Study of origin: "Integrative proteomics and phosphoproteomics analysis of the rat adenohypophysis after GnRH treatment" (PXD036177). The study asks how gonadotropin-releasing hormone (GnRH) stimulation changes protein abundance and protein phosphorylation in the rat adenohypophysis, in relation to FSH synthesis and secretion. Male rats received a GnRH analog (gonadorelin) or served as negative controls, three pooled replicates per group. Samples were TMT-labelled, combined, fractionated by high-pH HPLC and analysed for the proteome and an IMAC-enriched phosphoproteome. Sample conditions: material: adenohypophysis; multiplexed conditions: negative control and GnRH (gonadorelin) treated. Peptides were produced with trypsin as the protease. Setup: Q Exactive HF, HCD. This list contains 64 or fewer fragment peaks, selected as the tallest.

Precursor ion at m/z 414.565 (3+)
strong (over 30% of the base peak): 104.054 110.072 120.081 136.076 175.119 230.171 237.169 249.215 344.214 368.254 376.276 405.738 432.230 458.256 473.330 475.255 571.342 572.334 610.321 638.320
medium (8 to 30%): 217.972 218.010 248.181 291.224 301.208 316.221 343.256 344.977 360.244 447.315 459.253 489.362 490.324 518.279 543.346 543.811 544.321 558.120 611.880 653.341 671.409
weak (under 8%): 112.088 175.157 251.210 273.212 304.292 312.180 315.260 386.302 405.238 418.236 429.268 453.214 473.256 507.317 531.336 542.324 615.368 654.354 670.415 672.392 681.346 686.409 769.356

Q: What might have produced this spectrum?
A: (tmt)-GMGYMPK(tmt)
Posterior probability: 90%

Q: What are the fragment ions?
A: immonium M = 104.054, immonium Y = 136.076, whole tag = 230.171, y2++ = 237.169, y1 = 376.276, b2 = 418.236, y2 = 473.330, b3 = 475.255, a4 = 610.321, b4 = 638.320, b5 = 769.356

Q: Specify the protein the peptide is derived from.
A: Coronin-1A (Coro1a, Q91ZN1), residues 318 to 324 (other genes whose proteins hold it: 1).

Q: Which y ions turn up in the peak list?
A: y1 and y2.

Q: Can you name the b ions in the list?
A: b2, b3, b4 and b5.

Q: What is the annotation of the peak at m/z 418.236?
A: Assignment for m/z 418.236: b2, i.e. the first 2 residues (GM), charge 1+.